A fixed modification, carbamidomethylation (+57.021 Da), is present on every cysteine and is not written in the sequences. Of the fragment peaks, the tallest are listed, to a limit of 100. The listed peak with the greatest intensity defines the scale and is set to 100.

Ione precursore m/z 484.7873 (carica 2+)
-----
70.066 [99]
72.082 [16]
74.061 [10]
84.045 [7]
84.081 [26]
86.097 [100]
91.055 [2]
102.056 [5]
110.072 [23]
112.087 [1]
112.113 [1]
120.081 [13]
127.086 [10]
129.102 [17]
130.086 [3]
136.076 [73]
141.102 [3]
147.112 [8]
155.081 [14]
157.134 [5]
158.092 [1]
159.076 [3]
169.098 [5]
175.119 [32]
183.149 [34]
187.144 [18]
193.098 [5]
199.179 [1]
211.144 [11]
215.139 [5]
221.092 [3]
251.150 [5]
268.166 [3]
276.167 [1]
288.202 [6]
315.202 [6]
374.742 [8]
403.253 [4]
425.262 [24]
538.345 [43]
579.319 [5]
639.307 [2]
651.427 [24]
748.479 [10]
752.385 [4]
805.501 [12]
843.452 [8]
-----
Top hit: YGPLLHLR (fairly confident)
Modified residues: none | Error: -0.3 ppm | Share of listed intensity explained: 76% | Backbone bonds with an ion: 7 of 7 | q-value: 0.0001
Assignments: 175.119 [y1+], 288.202 [y2+], 425.262 [y3+], 538.345 [y4+], 651.427 [y5+], 748.479 [y6+], 374.742 [y6++], 805.501 [y7+], 403.253 [y7++], 221.092 [b2+], 158.092 [y1-NH3+], 193.098 [a2+], 127.086 [int(GP-CO)], 155.081 [int(GP)], 183.149 [int(PL-CO)], 211.144 [int(PL)], 251.150 [int(LH)], 268.166 [int(GPL)], 70.066 [Imm-P], 86.097 [Imm-L/I], 110.072 [Imm-H], 112.087 [Imm-R-NH3], 136.076 [Imm-Y]

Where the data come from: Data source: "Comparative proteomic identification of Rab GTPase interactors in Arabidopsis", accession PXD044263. Material from Arabidopsis thaliana was analysed. The study sought candidate interactors of post-Golgi Rab GTPases in Arabidopsis roots. GFP-tagged RAB-A5c, RAB-A2a and RAB-G3f were pulled down with anti-GFP beads from crosslinked microsomes, with untagged wild-type Col-0 plants as control, about three replicates per line. Interactor lists were ranked by comparing the proteomes. Experimental condition: strain: Col-0; material: roots; treatment: naphthyl acetic acid; dose: 5 µM; time: 3 days after treatment (17 days growth); medium: 0.3x Murashige and Skoog, 1% sucrose, liquid; extract: anti-GFP co-immunoprecipitation of crosslinked microsomes. The peptides result from digestion with trypsin. The peptides were measured on Q Exactive.